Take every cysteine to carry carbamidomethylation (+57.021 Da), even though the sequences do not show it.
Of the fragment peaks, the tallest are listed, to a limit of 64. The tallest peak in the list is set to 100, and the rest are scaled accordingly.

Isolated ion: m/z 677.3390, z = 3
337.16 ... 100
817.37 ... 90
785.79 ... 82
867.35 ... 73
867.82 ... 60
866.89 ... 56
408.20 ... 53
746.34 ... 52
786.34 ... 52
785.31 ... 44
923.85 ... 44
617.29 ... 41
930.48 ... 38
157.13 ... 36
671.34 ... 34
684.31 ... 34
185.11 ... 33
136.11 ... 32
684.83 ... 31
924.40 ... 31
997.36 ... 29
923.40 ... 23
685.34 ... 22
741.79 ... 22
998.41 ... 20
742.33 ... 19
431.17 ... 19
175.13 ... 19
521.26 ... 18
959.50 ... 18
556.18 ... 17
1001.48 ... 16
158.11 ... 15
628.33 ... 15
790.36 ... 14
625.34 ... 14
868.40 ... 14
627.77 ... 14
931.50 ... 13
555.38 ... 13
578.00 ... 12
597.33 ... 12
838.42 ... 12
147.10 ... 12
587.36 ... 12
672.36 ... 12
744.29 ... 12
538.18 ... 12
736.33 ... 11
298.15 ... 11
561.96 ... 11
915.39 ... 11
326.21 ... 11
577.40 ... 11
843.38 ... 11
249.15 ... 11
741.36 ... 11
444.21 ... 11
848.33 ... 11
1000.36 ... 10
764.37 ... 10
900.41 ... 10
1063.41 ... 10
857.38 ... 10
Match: ALLYSDITRPGGN(deam)MYTTR (prob. 0.95)
Mods: deamidation on N13
Calculated mass: 2028.9939 Da
Precursor mass error: +0.6 ppm
Explained intensity: 39%
Cleavages seen: 14 of 17
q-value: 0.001
From protein: Allophycocyanin, beta subunit (Tery_3649, Q10YG1)
Ion assignments:
mz,ion
136.11,Y immonium
157.13,a2 or y1-H2O
175.13,y1
185.11,b2
298.15,b3
577.40,y10++
627.77,y11++
671.34,y5
672.36,y5 isotope
684.31,y12++
741.79,y13++
746.34,b14++
785.79,y14++
786.34,y6
843.38,y7
867.35,y15++
900.41,y8
923.85,y16++
997.36,y9
998.41,y9 isotope

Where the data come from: In terms of species, the sample is from Trichodesmium erythraeum IMS101. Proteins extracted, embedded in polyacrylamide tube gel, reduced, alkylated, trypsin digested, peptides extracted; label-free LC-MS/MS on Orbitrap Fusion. Conditions of this sample: strain: IMS101. The proteins were cleaved with trypsin. Mass spectrometer: Orbitrap Fusion. Expect fragment mass errors of up to 0.5 m/z.